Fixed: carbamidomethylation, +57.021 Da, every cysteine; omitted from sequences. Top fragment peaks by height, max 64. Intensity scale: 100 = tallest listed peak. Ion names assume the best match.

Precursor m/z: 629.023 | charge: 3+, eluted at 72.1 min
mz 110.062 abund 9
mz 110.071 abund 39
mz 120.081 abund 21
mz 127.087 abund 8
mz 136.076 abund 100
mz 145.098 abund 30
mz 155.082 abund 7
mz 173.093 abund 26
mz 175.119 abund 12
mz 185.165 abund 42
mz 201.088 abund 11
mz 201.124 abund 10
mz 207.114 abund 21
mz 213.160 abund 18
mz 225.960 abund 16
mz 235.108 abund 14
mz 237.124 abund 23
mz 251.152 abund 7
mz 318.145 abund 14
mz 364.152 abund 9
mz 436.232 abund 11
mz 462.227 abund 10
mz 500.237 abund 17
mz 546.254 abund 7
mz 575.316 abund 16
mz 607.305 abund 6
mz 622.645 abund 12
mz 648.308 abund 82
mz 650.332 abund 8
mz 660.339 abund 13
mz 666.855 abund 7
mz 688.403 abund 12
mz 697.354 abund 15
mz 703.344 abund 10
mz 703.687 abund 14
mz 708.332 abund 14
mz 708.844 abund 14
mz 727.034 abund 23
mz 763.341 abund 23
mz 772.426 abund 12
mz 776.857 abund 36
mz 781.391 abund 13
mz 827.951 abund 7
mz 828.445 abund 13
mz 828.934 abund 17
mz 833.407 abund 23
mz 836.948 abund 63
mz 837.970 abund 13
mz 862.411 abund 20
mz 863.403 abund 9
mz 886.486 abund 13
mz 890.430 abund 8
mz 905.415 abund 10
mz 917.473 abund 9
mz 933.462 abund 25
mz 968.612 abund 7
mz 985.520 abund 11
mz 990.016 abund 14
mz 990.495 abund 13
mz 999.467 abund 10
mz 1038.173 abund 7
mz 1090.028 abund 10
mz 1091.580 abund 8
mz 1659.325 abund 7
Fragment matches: 836.948 y14++; 185.165 a2; 120.081 Imm-F; 213.160 b2; 575.316 y5; 828.445 y14-NH3++; 886.486 y15++; 175.119 y1; 688.403 y6; 772.426 y13++; 462.227 y4; 917.473 y8; 827.951 y14-H2O++; 968.612 b8
What it could be:
#1 LVELRPFINDLLTEGR [very strong, 99%]
Intensity explained: 23%
Backbone bonds with an ion: 8 of 15
Measured neutral mass: 1884.047 Da

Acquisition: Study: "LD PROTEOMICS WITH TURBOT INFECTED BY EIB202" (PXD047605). Taxonomy: Scophthalmus maximus. The sample: material: liver lipid droplets; time: 48 hours post-injection; treatment: PBS injection (control). Protein digestion was performed with trypsin. Fragmentation was carried out by HCD, with Q Exactive HF as the instrument.